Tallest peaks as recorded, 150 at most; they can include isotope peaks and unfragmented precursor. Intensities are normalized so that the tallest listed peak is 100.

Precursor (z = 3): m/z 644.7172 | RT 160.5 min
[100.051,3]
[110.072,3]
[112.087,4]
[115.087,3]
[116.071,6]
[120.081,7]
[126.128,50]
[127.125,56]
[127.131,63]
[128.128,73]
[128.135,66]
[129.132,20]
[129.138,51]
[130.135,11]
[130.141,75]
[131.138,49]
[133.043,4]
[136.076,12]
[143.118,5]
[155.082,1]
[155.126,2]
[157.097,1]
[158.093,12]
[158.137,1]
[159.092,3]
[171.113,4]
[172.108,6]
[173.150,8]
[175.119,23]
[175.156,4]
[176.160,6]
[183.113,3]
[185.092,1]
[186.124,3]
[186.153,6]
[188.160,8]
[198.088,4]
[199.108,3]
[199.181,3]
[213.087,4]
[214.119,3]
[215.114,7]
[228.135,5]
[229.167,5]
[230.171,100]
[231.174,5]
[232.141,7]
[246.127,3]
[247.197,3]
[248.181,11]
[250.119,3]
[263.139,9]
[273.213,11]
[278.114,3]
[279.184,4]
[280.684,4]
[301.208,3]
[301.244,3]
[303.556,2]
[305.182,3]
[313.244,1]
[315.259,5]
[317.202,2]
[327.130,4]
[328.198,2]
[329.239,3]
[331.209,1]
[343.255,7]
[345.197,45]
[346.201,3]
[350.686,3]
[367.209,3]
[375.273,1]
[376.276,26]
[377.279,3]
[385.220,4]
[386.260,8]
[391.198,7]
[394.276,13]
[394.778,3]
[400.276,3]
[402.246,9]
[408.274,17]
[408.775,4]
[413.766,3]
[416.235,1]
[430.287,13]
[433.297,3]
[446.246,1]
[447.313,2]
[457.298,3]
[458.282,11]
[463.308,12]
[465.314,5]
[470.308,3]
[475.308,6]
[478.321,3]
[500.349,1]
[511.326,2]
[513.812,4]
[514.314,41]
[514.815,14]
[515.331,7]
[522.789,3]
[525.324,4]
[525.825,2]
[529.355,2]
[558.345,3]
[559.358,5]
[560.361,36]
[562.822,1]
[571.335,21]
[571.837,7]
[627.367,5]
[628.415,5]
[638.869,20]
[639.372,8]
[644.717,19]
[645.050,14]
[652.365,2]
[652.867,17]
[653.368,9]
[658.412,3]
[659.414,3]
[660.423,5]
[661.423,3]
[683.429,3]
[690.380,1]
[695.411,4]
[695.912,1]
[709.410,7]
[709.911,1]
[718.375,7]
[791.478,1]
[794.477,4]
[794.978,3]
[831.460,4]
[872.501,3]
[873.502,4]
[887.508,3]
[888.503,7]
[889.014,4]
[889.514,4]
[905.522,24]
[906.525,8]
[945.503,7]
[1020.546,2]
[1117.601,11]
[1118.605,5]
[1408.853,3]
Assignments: 112.09 is imm. R-NH3, 126.13 is reporter ion, 127.13 is reporter ion, 127.13 is reporter ion, 128.13 is reporter ion, 128.14 is reporter ion, 129.13 is reporter ion, 129.14 is reporter ion, 130.14 is reporter ion, 130.14 is reporter ion, 131.14 is reporter ion, 136.08 is imm. Y, 158.09 is y1-NH3, 175.12 is y1, 215.11 is y2-NH3, 228.14 is int(GLG), 230.17 is cleaved tag, 231.17 is cleaved tag M+1, 232.14 is y2, 317.20 is a1, 327.13 is int(PDN), 328.20 is y3-NH3, 345.20 is b1, 346.20 is b1 M+1, 385.22 is y4-NH3, 391.20 is int(NYL), 402.25 is y4, 408.27 is b3++, 408.78 is b3++ M+1, 430.29 is a2, 458.28 is b2, 514.31 is b5++, 514.82 is b5++ M+1, 515.33 is y5, 562.82 is b6-NH3++, 571.34 is b6++, 571.84 is b6++ M+1, 628.42 is y6, 644.72 is parent+++, 645.05 is parent+++ M+1, 652.87 is b7++, 653.37 is b7++ M+1, 683.43 is int(IK(+229.16)PD), 709.41 is b8++, 709.91 is b8++ M+1, 791.48 is y7, 888.50 is y8-NH3, 889.51 is y8-NH3 M+1, 905.52 is y8, 906.53 is y8 M+1, 1020.55 is y9, 1117.60 is y10, 1118.61 is y10 M+1
Leading candidate: (+229.16)-DIK(+229.16)PDNYLIGLGR, 99%
PTMs: a TMT 6/10/11-plex tag on the N-terminus and a TMT 6/10/11-plex tag on K3 | Elemental formula: C82[13C]8H148N20[15N]2O24 | Precursor mass error: +2.7 ppm | Bonds covered: 11 of 12 | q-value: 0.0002

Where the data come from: Sample origin: Emiliania huxleyi. The digesting enzyme was trypsin. MS2 spectra: HCD, acquired on Q Exactive HF.